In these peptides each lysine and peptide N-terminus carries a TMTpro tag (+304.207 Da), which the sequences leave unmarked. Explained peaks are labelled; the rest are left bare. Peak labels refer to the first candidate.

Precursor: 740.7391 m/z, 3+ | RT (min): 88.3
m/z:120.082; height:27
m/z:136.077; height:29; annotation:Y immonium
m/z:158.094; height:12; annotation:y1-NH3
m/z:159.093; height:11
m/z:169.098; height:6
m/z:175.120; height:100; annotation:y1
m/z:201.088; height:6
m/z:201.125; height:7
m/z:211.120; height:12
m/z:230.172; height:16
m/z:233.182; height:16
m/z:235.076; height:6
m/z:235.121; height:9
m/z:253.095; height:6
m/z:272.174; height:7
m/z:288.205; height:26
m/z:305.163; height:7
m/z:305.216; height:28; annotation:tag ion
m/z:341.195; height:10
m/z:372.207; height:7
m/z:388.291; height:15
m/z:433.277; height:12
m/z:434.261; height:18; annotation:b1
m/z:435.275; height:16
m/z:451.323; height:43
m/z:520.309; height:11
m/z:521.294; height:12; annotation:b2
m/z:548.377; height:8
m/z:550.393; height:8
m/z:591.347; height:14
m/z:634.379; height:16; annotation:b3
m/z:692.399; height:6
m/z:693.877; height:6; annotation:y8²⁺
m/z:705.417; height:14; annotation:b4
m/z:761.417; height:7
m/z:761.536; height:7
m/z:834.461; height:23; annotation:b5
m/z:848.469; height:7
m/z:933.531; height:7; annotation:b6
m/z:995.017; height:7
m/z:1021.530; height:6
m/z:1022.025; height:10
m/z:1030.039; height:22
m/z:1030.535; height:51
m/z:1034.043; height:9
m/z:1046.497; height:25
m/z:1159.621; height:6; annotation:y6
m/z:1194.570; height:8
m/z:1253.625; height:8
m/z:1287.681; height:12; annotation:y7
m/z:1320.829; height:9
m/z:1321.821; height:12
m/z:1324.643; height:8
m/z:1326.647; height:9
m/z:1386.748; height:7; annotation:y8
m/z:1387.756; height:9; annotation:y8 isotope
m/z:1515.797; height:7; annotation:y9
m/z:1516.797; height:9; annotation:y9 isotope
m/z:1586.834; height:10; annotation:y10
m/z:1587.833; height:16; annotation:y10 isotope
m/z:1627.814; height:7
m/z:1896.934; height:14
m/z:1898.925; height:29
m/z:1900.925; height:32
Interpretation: ESIAEVQEMEKYR - near certain
Modified residues: only the fixed ones | Calculated mass: 2219.1753 Da | Precursor mass error: +9.1 ppm | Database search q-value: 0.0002 | Protein: IQ motif and SEC7 domain-containing protein 2 (Iqsec2, Q5DU25) | Position in protein: 1068-1080 | Observed mass: 2219.195 Da

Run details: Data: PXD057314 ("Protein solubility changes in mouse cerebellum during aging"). The sample analysed here came from Mus musculus. Experimental condition: run type: fraction series; material: cerebellum; fraction: 54. Proteins were cut into peptides with trypsin. Tandem mass spectra were obtained on Orbitrap Exploris 480 by means of HCD fragmentation.